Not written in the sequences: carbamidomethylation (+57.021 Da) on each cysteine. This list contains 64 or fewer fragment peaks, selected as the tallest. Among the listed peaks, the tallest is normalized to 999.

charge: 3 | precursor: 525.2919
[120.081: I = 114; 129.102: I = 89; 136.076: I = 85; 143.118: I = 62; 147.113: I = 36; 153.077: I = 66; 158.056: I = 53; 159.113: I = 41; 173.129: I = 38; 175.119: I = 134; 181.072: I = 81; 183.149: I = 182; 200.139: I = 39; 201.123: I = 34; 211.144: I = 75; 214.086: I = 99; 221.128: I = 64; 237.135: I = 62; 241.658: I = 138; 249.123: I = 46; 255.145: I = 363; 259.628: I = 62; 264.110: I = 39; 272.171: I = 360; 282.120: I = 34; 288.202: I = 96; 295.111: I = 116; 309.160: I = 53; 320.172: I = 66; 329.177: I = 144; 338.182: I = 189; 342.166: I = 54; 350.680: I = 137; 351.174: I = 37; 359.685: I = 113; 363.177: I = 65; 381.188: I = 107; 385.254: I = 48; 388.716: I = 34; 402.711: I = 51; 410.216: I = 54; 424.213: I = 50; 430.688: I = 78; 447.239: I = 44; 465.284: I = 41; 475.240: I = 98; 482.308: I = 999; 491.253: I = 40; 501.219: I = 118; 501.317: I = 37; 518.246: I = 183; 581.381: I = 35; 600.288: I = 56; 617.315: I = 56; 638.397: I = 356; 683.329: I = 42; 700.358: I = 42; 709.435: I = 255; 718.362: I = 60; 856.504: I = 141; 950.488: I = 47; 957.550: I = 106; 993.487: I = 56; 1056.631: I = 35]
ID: [Carbamyl]-HTVHVTFAGVPIPR (confidence 0.99)
Chemical formula: C72H112N22O18
Calculated mass: 1572.8525 Da
Bond coverage: 13 of 13
Species: Homo sapiens
Precursor neutral mass: 1572.854 Da
Order not shown by the fragments: none
Matched peaks:
m/z 120.081: F immonium
m/z 153.077: a1
m/z 173.129: internal TV-CO
m/z 175.119: y1
m/z 181.072: b1
m/z 183.149: internal PI-CO
m/z 201.123: internal TV
m/z 211.144: internal PI
m/z 221.128: internal TF-CO
m/z 237.135: internal VH
m/z 241.658: y4^2+
m/z 249.123: internal TF
m/z 255.145: y2-NH3
m/z 259.628: b4^2+
m/z 264.110: b2-H2O
m/z 272.171: y2
m/z 282.120: b2
m/z 309.160: b5^2+
m/z 320.172: internal TVH-H2O
m/z 338.182: internal TVH
m/z 350.680: b6-H2O^2+
m/z 359.685: b6^2+
m/z 363.177: b3-H2O
m/z 381.188: b3
m/z 385.254: y3
m/z 424.213: b7-H2O^2+
m/z 465.284: y4-NH3
m/z 482.308: y4
m/z 518.246: b4
m/z 581.381: y5
m/z 617.315: b5
m/z 638.397: y6
m/z 700.358: b6-H2O
m/z 709.435: y7
m/z 718.362: b6
m/z 856.504: y8
m/z 957.550: y9
m/z 993.487: b9

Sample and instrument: Sample species: Homo sapiens. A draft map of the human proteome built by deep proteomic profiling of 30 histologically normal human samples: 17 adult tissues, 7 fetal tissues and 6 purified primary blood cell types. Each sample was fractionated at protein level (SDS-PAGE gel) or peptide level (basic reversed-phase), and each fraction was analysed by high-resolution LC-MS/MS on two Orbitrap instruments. Conditions of this sample: clinical group: histologically normal; time: adult; material: monocytes; extract: basic reversed-phase peptide fractionation; method: basic reversed-phase fractionation, LTQ Orbitrap Elite; fraction: 03. The spectra were recorded with HCD fragmentation.